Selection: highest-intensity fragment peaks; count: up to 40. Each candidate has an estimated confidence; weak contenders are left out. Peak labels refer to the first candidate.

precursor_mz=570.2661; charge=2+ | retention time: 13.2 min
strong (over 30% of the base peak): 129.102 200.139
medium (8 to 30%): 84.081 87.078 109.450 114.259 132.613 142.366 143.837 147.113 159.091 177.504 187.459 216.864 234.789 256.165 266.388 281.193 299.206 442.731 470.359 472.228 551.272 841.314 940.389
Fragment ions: 147.113 -> y1 +K; 940.389 -> y7; 200.139 -> b2 +AK; 299.206 -> b3 +V; 129.102 -> y1-H2O; 281.193 -> b3-H2O; 84.081 -> immonium K-NH3; 159.091 -> immonium W
Plausible peptides: {"AKVC(+57.02)TSC(+57.02)WK": 0.90}
Calculated monoisotopic mass: 1138.5263 Da
Mass error: -7.6 ppm
Intensity explained: 52%
Cleavages seen: 3 of 8
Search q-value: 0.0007
From protein: Putative Fe(2+)-trafficking protein YggX (NITMOv2_1765, A0A0K2GB59)
Position in protein: 31-39
Stretches of unproven order: A1-K2, C4-W8

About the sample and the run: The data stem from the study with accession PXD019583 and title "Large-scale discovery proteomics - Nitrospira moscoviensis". Sample organism: Nitrospira moscoviensis. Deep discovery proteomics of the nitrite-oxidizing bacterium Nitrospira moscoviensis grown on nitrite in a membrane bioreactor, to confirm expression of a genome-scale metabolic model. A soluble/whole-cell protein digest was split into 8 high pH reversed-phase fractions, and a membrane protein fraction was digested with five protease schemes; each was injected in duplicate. The sample: run type: fraction series; strain: M-1; genome: NZ_CP011801.1; material: cells; medium: NOB mineral salts medium with nitrite; setting: membrane bioreactor, steady state; extract: soluble protein fraction, high pH reversed-phase fractionated; fraction: high pH fraction 4. Digested with trypsin. Source instrument: Q Exactive.